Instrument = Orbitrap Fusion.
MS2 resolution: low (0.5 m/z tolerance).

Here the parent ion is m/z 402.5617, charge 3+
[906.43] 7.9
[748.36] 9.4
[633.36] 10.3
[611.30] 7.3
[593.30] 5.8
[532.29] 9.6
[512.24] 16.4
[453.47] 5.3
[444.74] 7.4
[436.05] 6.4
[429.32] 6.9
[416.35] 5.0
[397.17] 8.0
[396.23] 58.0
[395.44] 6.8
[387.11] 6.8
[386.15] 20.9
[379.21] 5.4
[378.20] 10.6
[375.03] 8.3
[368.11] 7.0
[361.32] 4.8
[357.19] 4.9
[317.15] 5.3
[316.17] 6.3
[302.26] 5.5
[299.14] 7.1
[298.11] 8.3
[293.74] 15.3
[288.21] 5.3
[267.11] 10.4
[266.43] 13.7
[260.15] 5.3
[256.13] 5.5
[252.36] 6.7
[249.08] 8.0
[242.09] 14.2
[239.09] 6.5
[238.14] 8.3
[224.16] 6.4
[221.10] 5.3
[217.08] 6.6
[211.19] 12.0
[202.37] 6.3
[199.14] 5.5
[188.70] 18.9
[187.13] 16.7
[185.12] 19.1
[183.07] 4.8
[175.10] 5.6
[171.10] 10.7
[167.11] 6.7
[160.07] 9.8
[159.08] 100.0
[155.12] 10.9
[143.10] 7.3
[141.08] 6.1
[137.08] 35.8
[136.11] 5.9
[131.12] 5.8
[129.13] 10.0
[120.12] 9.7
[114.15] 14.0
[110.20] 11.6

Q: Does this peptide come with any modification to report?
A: Yes, list a heavy SILAC label on K8 and a heavy SILAC label on K12.

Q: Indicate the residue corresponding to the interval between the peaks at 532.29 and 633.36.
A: Gap 101.07: threonine (T), residue mass 101.05.

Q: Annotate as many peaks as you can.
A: 137.08: y1-18; 155.12: y1; 159.08: a2; 187.13: b2; 224.16: y2-18; 242.09: y2; 267.11: y5(2+); 357.19: b4; 375.03: y7(2+); 378.20: y4-18; 396.23: y4; 397.17: y4 M+1; 532.29: y5; 633.36: y6; 748.36: y7; 906.43: y9

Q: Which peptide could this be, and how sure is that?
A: {"SVLGTDTK(+8.01)PGSK(+8.01)": "very strong"}